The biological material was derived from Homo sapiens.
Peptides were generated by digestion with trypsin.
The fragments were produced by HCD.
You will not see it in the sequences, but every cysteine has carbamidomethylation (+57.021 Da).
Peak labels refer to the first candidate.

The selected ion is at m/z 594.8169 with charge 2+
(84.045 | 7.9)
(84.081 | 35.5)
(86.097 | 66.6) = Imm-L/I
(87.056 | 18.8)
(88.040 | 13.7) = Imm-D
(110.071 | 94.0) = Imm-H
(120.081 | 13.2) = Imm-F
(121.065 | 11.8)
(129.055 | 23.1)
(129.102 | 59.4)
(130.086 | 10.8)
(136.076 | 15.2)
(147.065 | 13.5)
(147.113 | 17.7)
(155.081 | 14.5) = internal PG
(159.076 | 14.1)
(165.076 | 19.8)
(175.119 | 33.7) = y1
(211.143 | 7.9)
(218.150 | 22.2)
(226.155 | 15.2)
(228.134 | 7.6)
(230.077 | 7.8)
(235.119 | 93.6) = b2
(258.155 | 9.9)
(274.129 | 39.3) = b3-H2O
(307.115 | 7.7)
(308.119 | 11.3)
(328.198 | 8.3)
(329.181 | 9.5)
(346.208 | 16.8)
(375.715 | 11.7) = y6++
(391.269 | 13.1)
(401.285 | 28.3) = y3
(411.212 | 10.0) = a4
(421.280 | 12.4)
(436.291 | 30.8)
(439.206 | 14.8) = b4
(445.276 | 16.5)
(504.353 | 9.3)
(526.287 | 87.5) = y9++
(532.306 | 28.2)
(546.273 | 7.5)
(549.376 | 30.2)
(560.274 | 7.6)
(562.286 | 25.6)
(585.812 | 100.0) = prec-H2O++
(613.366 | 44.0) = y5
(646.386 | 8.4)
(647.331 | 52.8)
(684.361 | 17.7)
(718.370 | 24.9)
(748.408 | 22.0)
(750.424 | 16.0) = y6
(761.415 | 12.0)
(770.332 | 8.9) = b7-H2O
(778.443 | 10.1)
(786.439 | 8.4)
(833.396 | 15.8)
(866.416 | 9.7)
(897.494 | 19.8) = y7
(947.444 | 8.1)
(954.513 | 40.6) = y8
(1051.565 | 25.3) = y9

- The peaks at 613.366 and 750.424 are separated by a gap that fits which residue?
  With a residue mass of 137.059, histidine (H) matches the gap of 137.058.

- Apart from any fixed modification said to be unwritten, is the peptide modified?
  No, there is none to report.

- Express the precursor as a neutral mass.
  1187.619 Da; that is (m/z − 1.00728) times 2.

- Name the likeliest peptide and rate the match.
  HPGFHPDLLR
P(correct): 0.99

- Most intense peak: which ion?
  m/z: 585.812 | Ion: prec-H2O++ | Description: the whole peptide after loss of water

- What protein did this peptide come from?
  Krueppel-like factor 16 (KLF16, Q9BXK1), residues 209 to 218.